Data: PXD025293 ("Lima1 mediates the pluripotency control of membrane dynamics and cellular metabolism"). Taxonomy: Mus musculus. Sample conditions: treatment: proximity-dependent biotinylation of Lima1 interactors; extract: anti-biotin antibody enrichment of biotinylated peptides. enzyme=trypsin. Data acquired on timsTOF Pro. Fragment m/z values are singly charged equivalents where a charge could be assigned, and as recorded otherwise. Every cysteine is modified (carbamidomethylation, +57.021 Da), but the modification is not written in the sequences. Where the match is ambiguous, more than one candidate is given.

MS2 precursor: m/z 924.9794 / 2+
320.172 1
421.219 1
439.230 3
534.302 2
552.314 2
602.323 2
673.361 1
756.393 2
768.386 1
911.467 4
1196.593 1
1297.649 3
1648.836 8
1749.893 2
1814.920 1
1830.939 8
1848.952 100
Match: VTHTITDAVTHAAEGLGR
Conf.: 0.99
Alternative assignments: none
Formula: C78H129N25O27; Matched intensity: 93%; Bond coverage: 10 of 17; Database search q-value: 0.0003; Protein match: Protein FAM25A (Fam25a, Q8CF02); Position in protein: 69-86; Observed mass: 1847.944 Da; Order not shown by the fragments: A8-V9, T10-H11, A13-R18
Peak identities:
* 1848.952 = parent
* 1648.836 = y16
* 911.467 = y9
* 439.230 = b4
* 1297.649 = y13
* 1749.893 = y17
* 602.323 = y6
* 534.302 = b5-H2O
* 552.314 = b5
* 756.393 = y15²⁺
* 673.361 = y7
* 1196.593 = y12
* 768.386 = b7
* 421.219 = b4-H2O
* 320.172 = b3-H2O